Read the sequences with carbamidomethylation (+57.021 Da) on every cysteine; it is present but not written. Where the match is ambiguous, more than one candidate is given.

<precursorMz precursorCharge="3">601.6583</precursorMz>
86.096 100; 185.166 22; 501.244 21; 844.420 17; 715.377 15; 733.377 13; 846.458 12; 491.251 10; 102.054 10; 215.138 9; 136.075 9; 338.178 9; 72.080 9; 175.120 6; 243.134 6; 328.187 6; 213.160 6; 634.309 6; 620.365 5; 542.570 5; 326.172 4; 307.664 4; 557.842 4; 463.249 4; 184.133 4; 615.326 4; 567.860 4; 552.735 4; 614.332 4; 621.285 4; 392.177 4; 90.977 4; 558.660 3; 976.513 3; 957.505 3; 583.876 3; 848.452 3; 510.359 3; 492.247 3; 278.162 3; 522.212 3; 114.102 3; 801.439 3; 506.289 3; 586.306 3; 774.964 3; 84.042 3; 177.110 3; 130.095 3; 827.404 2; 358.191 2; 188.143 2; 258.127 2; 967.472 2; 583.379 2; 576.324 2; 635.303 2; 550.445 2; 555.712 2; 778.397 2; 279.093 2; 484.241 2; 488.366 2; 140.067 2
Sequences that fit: {"IVDYLELLETLYYR": "high, 99%"}
Mods: none
Formula: C86H131N17O25
Monoisotopic mass: 1801.9502 Da
Error: +1.6 ppm
Bond coverage: 11 of 13
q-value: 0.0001
Observed mass: 1801.953 Da
Fragment annotation: 86.096 (imm. L/I), 185.166 (a2+), 501.244 (y3+), 844.420 (y6+), 715.377 (y5+), 733.377 (b6+), 846.458 (b7+), 491.251 (b4+), 102.054 (imm. E), 215.138 (int(TL)), 136.075 (imm. Y), 338.178 (y2+), 72.080 (imm. V), 175.120 (y1+), 243.134 (int(LE)), 328.187 (b3+), 213.160 (b2+), 307.664 (y4++), 614.332 (y4+), 957.505 (y7+), 358.191 (y5++)

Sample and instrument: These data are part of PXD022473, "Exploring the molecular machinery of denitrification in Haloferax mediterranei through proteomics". This one is from Haloferax mediterranei ATCC 33500. Sample details: strain: R-4 (ATCC 33500); material: membrane fraction (detergent micelles); genotype: wild type; treatment: anaerobic with 50 mM nitrate (denitrifying); time: 6 days anaerobic incubation; medium: 20% salt water with 0.5% yeast extract; extract: Triton X-100 solubilised membrane proteins; method: reversed-phase peptide LC, positive ESI QTOF, Auto MS/MS. Proteins were proteolysed with trypsin. The spectra were recorded with CID fragmentation.